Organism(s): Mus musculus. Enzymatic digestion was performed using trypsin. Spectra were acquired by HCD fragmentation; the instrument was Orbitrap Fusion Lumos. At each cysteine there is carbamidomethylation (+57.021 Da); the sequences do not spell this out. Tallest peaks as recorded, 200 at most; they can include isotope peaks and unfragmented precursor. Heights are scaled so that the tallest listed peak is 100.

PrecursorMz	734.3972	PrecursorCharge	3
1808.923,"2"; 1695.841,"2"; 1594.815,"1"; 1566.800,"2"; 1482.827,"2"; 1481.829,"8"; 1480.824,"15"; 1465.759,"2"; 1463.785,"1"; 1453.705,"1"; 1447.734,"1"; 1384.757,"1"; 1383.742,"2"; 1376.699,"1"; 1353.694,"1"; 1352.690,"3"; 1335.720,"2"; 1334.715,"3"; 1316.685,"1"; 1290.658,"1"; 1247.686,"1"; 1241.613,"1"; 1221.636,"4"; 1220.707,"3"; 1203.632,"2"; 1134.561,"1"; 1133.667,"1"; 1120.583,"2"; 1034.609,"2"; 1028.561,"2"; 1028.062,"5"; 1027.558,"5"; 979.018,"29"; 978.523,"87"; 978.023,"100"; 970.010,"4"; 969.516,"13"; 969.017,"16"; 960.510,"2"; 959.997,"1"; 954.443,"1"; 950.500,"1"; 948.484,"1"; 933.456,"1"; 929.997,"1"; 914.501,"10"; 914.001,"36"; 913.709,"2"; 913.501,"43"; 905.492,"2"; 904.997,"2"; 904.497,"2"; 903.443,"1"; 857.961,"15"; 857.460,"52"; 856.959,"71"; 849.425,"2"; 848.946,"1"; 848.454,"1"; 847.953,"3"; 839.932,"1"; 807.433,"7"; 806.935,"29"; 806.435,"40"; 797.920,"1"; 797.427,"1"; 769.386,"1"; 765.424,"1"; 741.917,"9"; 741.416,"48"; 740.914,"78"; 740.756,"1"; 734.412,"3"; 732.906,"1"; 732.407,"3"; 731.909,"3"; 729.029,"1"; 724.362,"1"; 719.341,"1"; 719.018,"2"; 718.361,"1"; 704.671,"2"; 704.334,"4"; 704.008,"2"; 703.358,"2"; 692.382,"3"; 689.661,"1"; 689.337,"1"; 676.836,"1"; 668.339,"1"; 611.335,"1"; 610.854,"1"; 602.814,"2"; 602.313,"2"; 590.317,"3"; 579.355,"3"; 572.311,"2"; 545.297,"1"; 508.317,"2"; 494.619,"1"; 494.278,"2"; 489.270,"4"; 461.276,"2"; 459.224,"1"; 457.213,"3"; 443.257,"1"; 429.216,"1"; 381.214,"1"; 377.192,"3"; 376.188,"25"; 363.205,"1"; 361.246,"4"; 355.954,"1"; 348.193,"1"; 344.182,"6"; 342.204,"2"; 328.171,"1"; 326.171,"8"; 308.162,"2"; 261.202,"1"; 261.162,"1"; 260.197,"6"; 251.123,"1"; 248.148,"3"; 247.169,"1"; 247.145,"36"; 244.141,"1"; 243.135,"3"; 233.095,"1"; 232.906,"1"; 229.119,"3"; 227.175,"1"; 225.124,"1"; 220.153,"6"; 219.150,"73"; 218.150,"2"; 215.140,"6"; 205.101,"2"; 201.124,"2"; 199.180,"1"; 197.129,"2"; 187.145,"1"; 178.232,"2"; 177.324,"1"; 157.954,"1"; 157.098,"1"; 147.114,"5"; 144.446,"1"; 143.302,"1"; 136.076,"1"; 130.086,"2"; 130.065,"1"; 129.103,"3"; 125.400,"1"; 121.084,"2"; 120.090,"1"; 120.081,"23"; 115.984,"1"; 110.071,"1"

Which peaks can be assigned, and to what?
147.114 → y1+ +K
260.197 → y2+ +L
361.246 → y3+ +T
508.317 → y4+ +F
579.355 → y5+ +A
765.424 → y7+ +GE
1034.609 → y9+ +IR
1133.667 → y10+ +V
1220.707 → y11+ +S
610.854 → y11++
692.382 → y12++ +Y
1480.824 → y13+ +P
740.914 → y13++
806.435 → y14++ +M
856.959 → y15++ +T
913.501 → y16++ +L
978.023 → y17++ +E
1027.558 → y18++ +V
247.145 → b2+ +FV
376.188 → b3+ +E
489.270 → b4+ +L
590.317 → b5+ +T
129.103 → y1-H2O+
130.086 → y1-NH3+
904.497 → y8-NH3+
1463.785 → y13-NH3+
731.909 → y13-H2O++
732.407 → y13-NH3++
1594.815 → y14-NH3+
797.427 → y14-H2O++
847.953 → y15-H2O++
969.017 → y17-H2O++
572.311 → b5-H2O+
703.358 → b6-H2O+
219.150 → a2+
348.193 → a3+
461.276 → a4+
187.145 → internal LT-CO
197.129 → internal LT-H2O
201.124 → internal VE-CO
205.101 → internal TM-CO
215.140 → internal LT
225.124 → internal EL-H2O
229.119 → internal VE
233.095 → internal TM
243.135 → internal EL
326.171 → internal ELT-H2O
342.204 → internal VEL
344.182 → internal ELT
120.081 → Imm-F
136.076 → Imm-Y
121.084 → Imm-F iso1
220.153 → a2+ iso1
244.141 → internal EL iso1
248.148 → b2+ iso1
261.202 → y2+ iso1
377.192 → b3+ iso1
732.906 → y13-NH3++ iso1
741.416 → y13++ iso1
741.917 → y13++ iso2
806.935 → y14++ iso1
807.433 → y14++ iso2
848.454 → y15-H2O++ iso1
857.460 → y15++ iso1
857.961 → y15++ iso2
914.001 → y16++ iso1
914.501 → y16++ iso2
969.516 → y17-H2O++ iso1
970.010 → y17-H2O++ iso2
978.523 → y17++ iso1
979.018 → y17++ iso2
1028.062 → y18++ iso1
1028.561 → y18++ iso2
1481.829 → y13+ iso1
1482.827 → y13+ iso2

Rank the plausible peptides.
FVELTMPYSVIRGEAFTLK
Certainty: very strong, 99%

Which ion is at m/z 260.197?
Peak at m/z 260.197, assigned y2+: the last 2 residues (LK), charge 1+.

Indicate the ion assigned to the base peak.
The signal at m/z 978.023 is annotated y17++: the last 17 residues (ELTMPYSVIRGEAFTLK), charge 2+.

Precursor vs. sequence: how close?
The error is +4.3 ppm relative to the theoretical m/z of 734.3940.